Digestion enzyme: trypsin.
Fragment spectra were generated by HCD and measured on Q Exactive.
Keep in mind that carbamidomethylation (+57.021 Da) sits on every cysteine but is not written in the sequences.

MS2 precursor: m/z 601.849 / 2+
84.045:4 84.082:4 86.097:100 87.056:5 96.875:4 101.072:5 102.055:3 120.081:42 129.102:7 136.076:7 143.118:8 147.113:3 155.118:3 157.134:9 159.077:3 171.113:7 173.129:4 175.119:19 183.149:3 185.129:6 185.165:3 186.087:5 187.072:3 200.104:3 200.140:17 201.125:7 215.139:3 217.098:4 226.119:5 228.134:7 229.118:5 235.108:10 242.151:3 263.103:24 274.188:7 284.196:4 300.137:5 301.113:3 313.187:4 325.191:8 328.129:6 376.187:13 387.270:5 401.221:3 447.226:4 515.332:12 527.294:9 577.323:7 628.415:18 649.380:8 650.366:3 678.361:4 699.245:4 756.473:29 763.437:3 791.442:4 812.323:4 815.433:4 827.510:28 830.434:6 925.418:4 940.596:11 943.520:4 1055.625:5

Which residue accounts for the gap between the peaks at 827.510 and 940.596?
Gap 113.086: leucine or isoleucine (L/I), residue mass 113.084.

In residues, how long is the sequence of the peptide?
10 residues in total.

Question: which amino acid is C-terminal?
R (arginine).

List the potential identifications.
FDLAQLQLVR
Estimated confidence: 0.99
Alternatives: none

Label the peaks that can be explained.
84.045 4 imm Q-NH3
84.082 4 ?
86.097 100 imm L/I
87.056 5 ?
96.875 4 ?
101.072 5 imm Q
102.055 3 ?
120.081 42 imm F
129.102 7 ?
136.076 7 ?
143.118 8 ?
147.113 3 ?
155.118 3 ?
157.134 9 int(LA-CO)
159.077 3 ?
171.113 7 ?
173.129 4 ?
175.119 19 y1+
183.149 3 ?
185.129 6 int(LA)
185.165 3 ?
186.087 5 ?
187.072 3 ?
200.104 3 int(AQ)
200.140 17 ?
201.125 7 int(DL-CO)
215.139 3 ?
217.098 4 ?
226.119 5 ?
228.134 7 ?
229.118 5 int(DL)
235.108 10 a2+
242.151 3 int(QL)
263.103 24 b2+
274.188 7 y2+
284.196 4 ?
300.137 5 ?
301.113 3 ?
313.187 4 int(LAQ)
325.191 8 ?
328.129 6 ?
376.187 13 b3+
387.270 5 y3+
401.221 3 ?
447.226 4 b4+
515.332 12 y4+
527.294 9 ?
577.323 7 ?
628.415 18 y5+
649.380 8 ?
650.366 3 ?
678.361 4 ?
699.245 4 ?
756.473 29 y6+
763.437 3 ?
791.442 4 ?
812.323 4 ?
815.433 4 ?
827.510 28 y7+
830.434 6 ?
925.418 4 ?
940.596 11 y8+
943.520 4 ?
1055.625 5 y9+

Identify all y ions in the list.
y1, y2, y3, y4, y5, y6, y7, y8 and y9.

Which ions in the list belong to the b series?
b2, b3 and b4.

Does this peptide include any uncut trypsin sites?
There are none.